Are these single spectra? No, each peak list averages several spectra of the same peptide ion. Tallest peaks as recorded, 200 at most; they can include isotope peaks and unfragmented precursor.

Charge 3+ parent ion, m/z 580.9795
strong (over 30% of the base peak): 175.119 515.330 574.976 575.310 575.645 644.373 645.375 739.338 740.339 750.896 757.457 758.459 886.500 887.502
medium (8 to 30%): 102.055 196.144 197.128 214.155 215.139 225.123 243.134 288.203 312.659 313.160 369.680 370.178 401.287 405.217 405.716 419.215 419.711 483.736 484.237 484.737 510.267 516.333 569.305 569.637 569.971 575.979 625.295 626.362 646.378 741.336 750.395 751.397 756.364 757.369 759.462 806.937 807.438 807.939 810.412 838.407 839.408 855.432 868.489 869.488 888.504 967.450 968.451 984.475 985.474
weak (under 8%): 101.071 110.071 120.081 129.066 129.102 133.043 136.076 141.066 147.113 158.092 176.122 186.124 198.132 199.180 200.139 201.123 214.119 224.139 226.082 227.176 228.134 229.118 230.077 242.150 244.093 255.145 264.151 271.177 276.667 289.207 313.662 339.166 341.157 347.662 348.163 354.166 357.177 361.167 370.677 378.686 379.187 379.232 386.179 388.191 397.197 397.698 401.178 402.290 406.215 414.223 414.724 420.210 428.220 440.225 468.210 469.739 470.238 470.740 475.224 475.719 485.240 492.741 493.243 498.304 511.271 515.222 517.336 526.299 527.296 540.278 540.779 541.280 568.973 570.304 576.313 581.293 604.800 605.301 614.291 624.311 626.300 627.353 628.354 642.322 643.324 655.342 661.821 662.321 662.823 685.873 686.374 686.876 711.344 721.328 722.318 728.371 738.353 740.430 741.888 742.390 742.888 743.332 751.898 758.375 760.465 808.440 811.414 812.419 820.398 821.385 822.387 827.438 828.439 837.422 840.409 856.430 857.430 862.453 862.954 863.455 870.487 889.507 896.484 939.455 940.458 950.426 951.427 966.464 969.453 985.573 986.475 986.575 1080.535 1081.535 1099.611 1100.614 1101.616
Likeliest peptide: QLERDNVELENLIR
Est. probability: 99%
Molecular formula: C73H125N23O26; Matched intensity: 87%; Stretches of unproven order: none
Annotation: 175.119 y1 +R, 288.203 y2 +I, 401.287 y3 +L, 515.330 y4 +N, 644.373 y5 +E, 757.457 y6 +L, 379.232 y6++, 886.500 y7 +E, 985.573 y8 +V, 1099.611 y9 +N, 685.873 y11++ +RD, 750.395 y12++ +E, 806.937 y13++ +L, 242.150 b2 +QL, 527.296 b4 +ER, 264.151 b4++, 642.322 b5 +D, 756.364 b6 +N, 378.686 b6++, 855.432 b7 +V, 428.220 b7++, 984.475 b8 +E, 492.741 b8++, 158.092 y1-NH3, 271.177 y2-NH3, 498.304 y4-NH3, 626.362 y5-H2O, 627.353 y5-NH3, 740.430 y6-NH3, 868.489 y7-H2O, 741.888 y12-NH3++, 224.139 b2-H2O, 225.123 b2-NH3, 354.166 b3-NH3, 510.267 b4-NH3, 255.145 b4-H2O++, 624.311 b5-H2O, 625.295 b5-NH3, 312.659 b5-H2O++, 738.353 b6-H2O, 739.338 b6-NH3, 369.680 b6-H2O++, 837.422 b7-H2O, 838.407 b7-NH3, 419.215 b7-H2O++, 419.711 b7-NH3++, 966.464 b8-H2O, 967.450 b8-NH3, 483.736 b8-H2O++, 1080.535 b9-NH3, 540.278 b9-H2O++, 604.800 b10-H2O++, 661.821 b11-H2O++, 101.071 a1, 214.155 a2, 728.371 a6, 827.438 a7, 574.976 prec-H2O+++, 186.124 NV-CO internal, 199.180 LI-CO internal, 200.139 NL-CO internal, 201.123 VE-CO internal, 214.119 NV internal, 215.139 LE-CO internal, 226.082 EN-H2O internal, 227.176 LI internal, 228.134 NL internal, 229.118 VE internal, 230.077 DN internal, 243.134 LE internal, 244.093 EN internal, 339.166 LEN-H2O internal, 357.177 LEN internal, 386.179 RDN internal, 401.178 ERD internal, 485.240 RDNV internal, 515.222 ERDN internal, 102.055 immonium E, 176.122 y1 isotope, 289.207 y2 isotope, 313.160 b5-H2O++ isotope, 313.662 b5-H2O++ 2nd isotope, 370.178 b6-H2O++ isotope, 370.677 b6-H2O++ 2nd isotope, 379.187 b6++ isotope, 402.290 y3 isotope, 420.210 b7-NH3++ isotope, 484.237 b8-H2O++ isotope, 484.737 b8-H2O++ 2nd isotope, 493.243 b8++ isotope, 511.271 b4-NH3 isotope, 516.333 y4 isotope, 517.336 y4 2nd isotope, 540.779 b9-H2O++ isotope, 541.280 b9-H2O++ 2nd isotope, 575.310 prec-H2O+++ isotope, 575.645 prec-H2O+++ 2nd isotope, 575.979 prec-H2O+++ 3rd isotope, 605.301 b10-H2O++ isotope, 626.300 b5-NH3 isotope, 628.354 y5-NH3 isotope, 643.324 b5 isotope, 645.375 y5 isotope, 646.378 y5 2nd isotope, 662.321 b11-H2O++ isotope, 662.823 b11-H2O++ 2nd isotope, 686.374 y11++ isotope, 686.876 y11++ 2nd isotope, 740.339 b6-NH3 isotope, 741.336 b6-NH3 2nd isotope, 742.390 y12-NH3++ isotope, 742.888 y12-NH3++ 2nd isotope, 750.896 y12++ isotope, 751.397 y12++ 2nd isotope, 751.898 y12++ 3rd isotope, 757.369 b6 isotope, 758.375 b6 2nd isotope, 758.459 y6 isotope, 759.462 y6 2nd isotope, 760.465 y6 3rd isotope, 807.438 y13++ isotope, 807.939 y13++ 2nd isotope, 808.440 y13++ 3rd isotope, 828.439 a7 isotope, 839.408 b7-NH3 isotope, 840.409 b7-NH3 2nd isotope, 856.430 b7 isotope, 857.430 b7 2nd isotope, 869.488 y7-H2O isotope, 870.487 y7-H2O 2nd isotope, 887.502 y7 isotope, 888.504 y7 2nd isotope, 889.507 y7 3rd isotope, 968.451 b8-NH3 isotope, 969.453 b8-NH3 2nd isotope, 985.474 b8 isotope, 986.475 b8 2nd isotope, 986.575 y8 isotope, 1081.535 b9-NH3 isotope, 1100.614 y9 isotope, 1101.616 y9 2nd isotope

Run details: The sample was obtained from Homo sapiens. Spectra were acquired by HCD fragmentation.